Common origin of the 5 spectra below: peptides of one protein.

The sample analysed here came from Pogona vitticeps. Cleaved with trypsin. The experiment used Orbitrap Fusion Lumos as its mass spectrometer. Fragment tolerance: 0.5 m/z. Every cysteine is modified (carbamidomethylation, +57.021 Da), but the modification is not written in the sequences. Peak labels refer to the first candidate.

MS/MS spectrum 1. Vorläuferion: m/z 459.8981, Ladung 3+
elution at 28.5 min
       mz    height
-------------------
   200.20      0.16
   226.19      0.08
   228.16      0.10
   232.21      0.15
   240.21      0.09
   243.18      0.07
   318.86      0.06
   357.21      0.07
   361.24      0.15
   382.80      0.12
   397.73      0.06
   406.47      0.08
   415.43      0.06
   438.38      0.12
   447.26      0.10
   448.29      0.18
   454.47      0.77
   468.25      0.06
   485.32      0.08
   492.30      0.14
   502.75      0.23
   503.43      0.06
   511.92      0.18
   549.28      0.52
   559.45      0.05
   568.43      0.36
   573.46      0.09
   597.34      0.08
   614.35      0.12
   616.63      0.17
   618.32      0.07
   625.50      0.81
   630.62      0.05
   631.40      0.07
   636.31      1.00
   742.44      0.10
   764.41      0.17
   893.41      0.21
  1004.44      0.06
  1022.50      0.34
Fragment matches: {"636.31": "y6", "625.50": "y11++", "549.28": "y5", "568.43": "y10++", "1022.50": "y9", "502.75": "y9-H2O++", "893.41": "y8", "511.92": "y9++", "764.41": "y7", "232.21": "y2", "361.24": "y3", "492.30": "y4", "614.35": "b5", "438.38": "y8-H2O++", "382.80": "y7++", "742.44": "b6", "447.26": "y8++", "406.47": "b7-H2O++", "226.19": "b2-NH3", "485.32": "b4", "597.34": "b5-NH3", "618.32": "y6-H2O", "243.18": "b2", "468.25": "b4-NH3", "318.86": "y6++", "415.43": "b7++", "1004.44": "y9-H2O", "559.45": "y10-H2O++"}
Top candidate: KNIEEKSGMEGR - very high, 99%

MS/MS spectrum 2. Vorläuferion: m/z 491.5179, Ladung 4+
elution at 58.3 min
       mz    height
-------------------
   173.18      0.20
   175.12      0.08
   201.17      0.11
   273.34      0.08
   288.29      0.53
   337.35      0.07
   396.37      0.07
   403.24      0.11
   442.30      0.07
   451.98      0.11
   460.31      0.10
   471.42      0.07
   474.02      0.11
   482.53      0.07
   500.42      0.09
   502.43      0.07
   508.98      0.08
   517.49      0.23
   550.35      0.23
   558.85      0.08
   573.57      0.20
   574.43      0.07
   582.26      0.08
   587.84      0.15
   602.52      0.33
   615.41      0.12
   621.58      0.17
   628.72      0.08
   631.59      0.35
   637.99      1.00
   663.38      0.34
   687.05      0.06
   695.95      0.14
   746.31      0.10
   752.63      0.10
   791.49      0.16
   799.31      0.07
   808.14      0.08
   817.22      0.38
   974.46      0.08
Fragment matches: {"288.29": "y2", "817.22": "y13++", "631.59": "y10++", "663.38": "y5", "517.49": "y8++", "550.35": "y4", "621.58": "y15+++", "791.49": "y6", "587.84": "y14+++", "695.95": "y11++", "403.24": "y3", "460.31": "b4", "752.63": "y12++", "175.12": "y1", "808.14": "y13-H2O++", "396.37": "y6++", "442.30": "b4-H2O", "687.05": "y11-H2O++"}
Top candidate: TTKELEDLNQKLFDLR - very high, 99%

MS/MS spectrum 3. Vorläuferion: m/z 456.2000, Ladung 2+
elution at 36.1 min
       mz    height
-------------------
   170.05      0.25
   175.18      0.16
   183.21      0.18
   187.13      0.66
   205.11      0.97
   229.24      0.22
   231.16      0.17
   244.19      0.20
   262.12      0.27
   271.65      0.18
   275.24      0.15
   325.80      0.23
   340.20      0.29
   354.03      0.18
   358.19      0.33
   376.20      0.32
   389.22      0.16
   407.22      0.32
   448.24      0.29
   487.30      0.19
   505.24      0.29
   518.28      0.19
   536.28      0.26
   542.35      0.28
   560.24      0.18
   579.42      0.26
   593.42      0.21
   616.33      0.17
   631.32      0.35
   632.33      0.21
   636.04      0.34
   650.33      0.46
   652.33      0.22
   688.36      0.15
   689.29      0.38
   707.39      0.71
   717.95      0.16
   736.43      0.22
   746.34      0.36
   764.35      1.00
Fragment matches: {"764.35": "b8", "205.11": "y2", "707.39": "b7", "187.13": "y2-H2O", "650.33": "b6", "689.29": "b7-H2O", "746.34": "b8-H2O", "407.22": "b3", "376.20": "y5", "505.24": "y6", "262.12": "y3", "536.28": "b4", "325.80": "b6++", "652.33": "y7", "593.42": "b5", "518.28": "b4-H2O", "389.22": "b3-H2O"}
Top candidate: KMFEGGGGE - very high, 99%

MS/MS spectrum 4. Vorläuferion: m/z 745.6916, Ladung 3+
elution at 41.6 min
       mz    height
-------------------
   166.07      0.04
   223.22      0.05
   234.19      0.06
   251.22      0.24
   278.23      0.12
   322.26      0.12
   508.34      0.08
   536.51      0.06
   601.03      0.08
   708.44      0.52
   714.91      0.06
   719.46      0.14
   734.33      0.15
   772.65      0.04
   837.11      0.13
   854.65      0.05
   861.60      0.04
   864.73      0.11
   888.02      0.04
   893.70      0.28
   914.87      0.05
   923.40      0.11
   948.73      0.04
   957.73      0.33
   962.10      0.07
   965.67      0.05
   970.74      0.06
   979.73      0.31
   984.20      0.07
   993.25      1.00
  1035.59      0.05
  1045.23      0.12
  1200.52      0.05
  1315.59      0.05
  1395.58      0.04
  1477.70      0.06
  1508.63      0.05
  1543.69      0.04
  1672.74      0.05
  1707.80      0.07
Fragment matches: {"993.25": "y16++", "957.73": "y15++", "979.73": "b16++", "893.70": "y14++", "251.22": "b2", "837.11": "y13++", "1045.23": "b17++", "278.23": "y2", "322.26": "b3", "864.73": "b14++", "601.03": "y9++", "508.34": "y4", "984.20": "y16-H2O++", "970.74": "b16-H2O++", "536.51": "y8++", "234.19": "b2-NH3", "1035.59": "b9", "914.87": "b15++", "223.22": "a2", "1200.52": "y9", "1315.59": "y10", "1672.74": "y13", "1543.69": "y12", "772.65": "y12++", "948.73": "y15-H2O++"}
Top candidate: LHAKIEEVDEERYDTEMK - very high, 99%

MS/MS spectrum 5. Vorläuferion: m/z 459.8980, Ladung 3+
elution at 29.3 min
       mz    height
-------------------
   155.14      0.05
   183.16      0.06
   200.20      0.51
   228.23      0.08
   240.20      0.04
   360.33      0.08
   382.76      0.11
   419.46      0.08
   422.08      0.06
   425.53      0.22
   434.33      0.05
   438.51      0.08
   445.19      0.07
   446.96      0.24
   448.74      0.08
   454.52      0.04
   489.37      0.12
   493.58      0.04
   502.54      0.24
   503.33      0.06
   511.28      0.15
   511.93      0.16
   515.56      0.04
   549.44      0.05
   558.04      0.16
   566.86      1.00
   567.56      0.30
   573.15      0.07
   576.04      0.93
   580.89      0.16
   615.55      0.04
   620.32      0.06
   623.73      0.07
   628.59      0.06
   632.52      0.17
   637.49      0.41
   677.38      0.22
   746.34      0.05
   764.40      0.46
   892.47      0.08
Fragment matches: {"566.86": "y10-H2O++", "576.04": "y10++", "200.20": "a2", "764.40": "y7", "446.96": "y8++", "502.54": "y9-H2O++", "677.38": "y6", "632.52": "y11++", "511.28": "y9++", "489.37": "y4", "382.76": "y7++", "360.33": "y3", "228.23": "b2", "892.47": "y8", "445.19": "b8++", "620.32": "y5"}
Top candidate: NIEEKSGMEGRK - very high, 99%

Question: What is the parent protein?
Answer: Troponin I, fast skeletal muscle (TNNI2, A0ABM5F8N1).

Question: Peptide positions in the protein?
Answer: LHAKIEEVDEERYDTEMK (90-107), TTKELEDLNQKLFDLR (111-126), KNIEEKSGMEGR (185-196), NIEEKSGMEGRK (186-197), KMFEGGGGE (198-206).

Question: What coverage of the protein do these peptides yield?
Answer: They cover 27% of the protein, 56 of its 206 residues.